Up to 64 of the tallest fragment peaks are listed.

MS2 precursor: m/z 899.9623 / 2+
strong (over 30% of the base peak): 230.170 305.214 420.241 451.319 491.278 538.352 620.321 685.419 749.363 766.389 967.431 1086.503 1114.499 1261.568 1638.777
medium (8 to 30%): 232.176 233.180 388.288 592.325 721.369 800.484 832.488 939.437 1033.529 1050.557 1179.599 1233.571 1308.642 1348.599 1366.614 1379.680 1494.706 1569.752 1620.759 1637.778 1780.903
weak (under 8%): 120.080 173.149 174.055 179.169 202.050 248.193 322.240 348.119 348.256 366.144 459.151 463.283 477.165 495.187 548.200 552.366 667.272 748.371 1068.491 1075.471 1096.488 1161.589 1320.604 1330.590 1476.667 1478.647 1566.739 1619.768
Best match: [TMTpro]-DAEEW[Dioxidation]FFSK[TMTpro]
Probability correct: 0.90
Competing matches: none
PTMs: a TMTpro tag on the N-terminus, dioxidation on W5 and a TMTpro tag on K9
Molecular formula: C71[13C]14H121N13[15N]4O25
Precursor mass error: +1.7 ppm
Explained intensity: 71%
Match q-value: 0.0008
Organism: Mus musculus
Measured neutral mass: 1797.910 Da
Peaks accounted for: immonium F 120.08; cleaved tag 305.21; internal EW[Dioxidation] 348.12; internal W[Dioxidation]F 366.14; b1 420.24; y1 451.32; internal EEW[Dioxidation]-H2O 459.15; a2 463.28; internal EEW[Dioxidation] 477.17; b2 491.28; internal EW[Dioxidation]F 495.19; y2 538.35; internal AEEW[Dioxidation] 548.20; a3 592.33; b3 620.32; y3 685.42; a4 721.37; b4 749.36; y4 832.49; a5 939.44; b5 967.43; y5-NH3 1033.53; y5 1050.56; a6 1086.50; b6-H2O 1096.49; b6 1114.50; y6-H2O 1161.59; y6 1179.60; a7 1233.57; b7 1261.57; y7 1308.64; a8 1320.60; b8-H2O 1330.59; b8 1348.60; y8 1379.68

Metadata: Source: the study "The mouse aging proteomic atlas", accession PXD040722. This one is from Mus musculus. Sample details: strain: C57BL/6J; genotype: wild type; mixed in run: ages 6, 15, 24 and 30 months. The peptides result from digestion with trypsin. For these measurements the instrument was Orbitrap Fusion Lumos.